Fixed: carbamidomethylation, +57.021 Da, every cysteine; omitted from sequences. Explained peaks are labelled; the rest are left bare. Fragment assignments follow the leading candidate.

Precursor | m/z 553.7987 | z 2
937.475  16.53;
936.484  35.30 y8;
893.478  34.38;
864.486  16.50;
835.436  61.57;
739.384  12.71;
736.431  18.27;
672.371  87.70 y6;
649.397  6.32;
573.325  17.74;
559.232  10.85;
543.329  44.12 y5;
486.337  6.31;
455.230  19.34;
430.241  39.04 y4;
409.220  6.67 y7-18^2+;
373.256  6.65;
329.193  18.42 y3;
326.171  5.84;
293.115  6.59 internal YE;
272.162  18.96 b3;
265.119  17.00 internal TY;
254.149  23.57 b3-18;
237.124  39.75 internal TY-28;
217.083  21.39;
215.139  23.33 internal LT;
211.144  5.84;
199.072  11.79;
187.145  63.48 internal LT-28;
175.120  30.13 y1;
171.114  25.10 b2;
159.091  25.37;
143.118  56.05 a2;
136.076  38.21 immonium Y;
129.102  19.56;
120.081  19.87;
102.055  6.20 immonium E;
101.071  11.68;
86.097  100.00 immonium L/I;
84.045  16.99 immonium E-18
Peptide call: GLTYEITGPR
Conf.: secure
Could also be: nothing close
Theoretical neutral mass: 1105.5768 Da; Error: +5.5 ppm; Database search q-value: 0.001; From protein: NADPH--cytochrome P450 reductase (cprA, A0A8S9A135)

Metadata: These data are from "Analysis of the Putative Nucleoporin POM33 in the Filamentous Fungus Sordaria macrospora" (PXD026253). Organism: Sordaria macrospora. The sample: material: mycelium; medium: biomalt maize medium (BMM), liquid; time: 3 days growth; extract: anti-TagRFP-T pulldown, in-gel tryptic digest. Enzyme used for proteolysis: trypsin. The instrument in this experiment was Q Exactive HF. Processing: isotope clusters collapsed and converted to charge 1; other peaks left as measured.